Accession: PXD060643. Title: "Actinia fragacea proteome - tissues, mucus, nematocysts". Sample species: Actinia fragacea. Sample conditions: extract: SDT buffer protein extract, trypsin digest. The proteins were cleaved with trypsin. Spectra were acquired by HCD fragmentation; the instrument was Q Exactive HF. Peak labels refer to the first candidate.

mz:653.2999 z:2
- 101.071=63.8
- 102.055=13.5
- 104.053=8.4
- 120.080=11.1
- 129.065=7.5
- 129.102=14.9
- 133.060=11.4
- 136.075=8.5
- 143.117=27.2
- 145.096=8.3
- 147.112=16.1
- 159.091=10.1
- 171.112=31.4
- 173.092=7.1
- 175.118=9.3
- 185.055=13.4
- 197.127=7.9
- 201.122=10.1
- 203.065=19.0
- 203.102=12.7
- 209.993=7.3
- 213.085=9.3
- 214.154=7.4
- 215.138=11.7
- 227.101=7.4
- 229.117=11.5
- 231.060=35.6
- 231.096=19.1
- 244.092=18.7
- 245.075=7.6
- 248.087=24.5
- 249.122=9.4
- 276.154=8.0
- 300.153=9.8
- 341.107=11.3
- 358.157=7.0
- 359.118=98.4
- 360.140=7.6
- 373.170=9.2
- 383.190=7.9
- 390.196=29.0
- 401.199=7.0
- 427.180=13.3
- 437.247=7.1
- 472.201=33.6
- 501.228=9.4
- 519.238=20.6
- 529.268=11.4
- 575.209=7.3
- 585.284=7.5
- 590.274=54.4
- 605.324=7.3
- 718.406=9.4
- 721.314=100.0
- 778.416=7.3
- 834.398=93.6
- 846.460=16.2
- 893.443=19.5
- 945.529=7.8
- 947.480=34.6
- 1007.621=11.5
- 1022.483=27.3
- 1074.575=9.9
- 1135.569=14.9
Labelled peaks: immonium Q = 101.071, immonium E = 102.055, immonium M = 104.053, y1-H2O = 129.102, y1 = 147.112, a2 = 203.065, b2 = 231.060, internal DQ = 244.092, y2 = 276.154, b3-H2O = 341.107, b3 = 359.118, y3-NH3 = 373.170, y3 = 390.196, b4 = 472.201, y4-H2O = 501.228, y4 = 519.238, y9-H2O^2+ = 529.268, b5 = 585.284, y5 = 590.274, y6 = 721.314, y7 = 834.398, y8 = 947.480
Match: DDQLLMAENEK
Confidence: 99%
Modified residues: none | Elemental formula: C53H88N14O22S | Theoretical neutral mass: 1304.5918 Da | Backbone bonds with an ion: 9 of 10 | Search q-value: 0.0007 | Protein match: Rootletin-like isoform X1 (LOC116290534, A0A6P8HCS5) | Location: 1096-1106 | Neutral mass: 1304.585 Da | Order not shown by the fragments: none